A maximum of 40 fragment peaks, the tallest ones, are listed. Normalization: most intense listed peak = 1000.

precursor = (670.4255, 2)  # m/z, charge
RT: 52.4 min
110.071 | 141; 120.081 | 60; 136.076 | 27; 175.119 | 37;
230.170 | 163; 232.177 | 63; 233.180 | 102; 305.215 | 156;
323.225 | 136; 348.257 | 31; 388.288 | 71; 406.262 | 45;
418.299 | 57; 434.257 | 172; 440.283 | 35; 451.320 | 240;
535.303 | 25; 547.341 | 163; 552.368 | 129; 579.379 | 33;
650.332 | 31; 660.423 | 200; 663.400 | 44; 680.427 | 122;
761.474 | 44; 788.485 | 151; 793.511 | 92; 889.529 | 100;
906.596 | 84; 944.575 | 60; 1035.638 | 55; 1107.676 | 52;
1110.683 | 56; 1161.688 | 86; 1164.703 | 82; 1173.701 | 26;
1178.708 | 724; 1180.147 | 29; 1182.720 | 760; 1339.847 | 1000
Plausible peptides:
* (+304.21)-ELITGAK(+304.21) (prob. 0.45)
* (+304.21)-ELLSAAK(+304.21) (prob. 0.25)
Marked peaks (top candidate): 451.320 y(1); 579.379 y(3); 680.427 y(4); 793.511 y(5); 906.596 y(6); 434.257 b(1); 547.341 b(2); 660.423 b(3); 761.474 b(4); 889.529 b(6); 663.400 y(4)-NH3; 406.262 a(1); 1339.847 parent; 305.215 tag ion

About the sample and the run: The sample analysed here came from Rattus norvegicus. Recorded for this sample: material: hippocampus; time: aged (70 weeks old at start); tmt mix: ethanol gavage and water gavage rats; fraction: 7. The digestion used trypsin. The mass spectrometer was Q Exactive HF.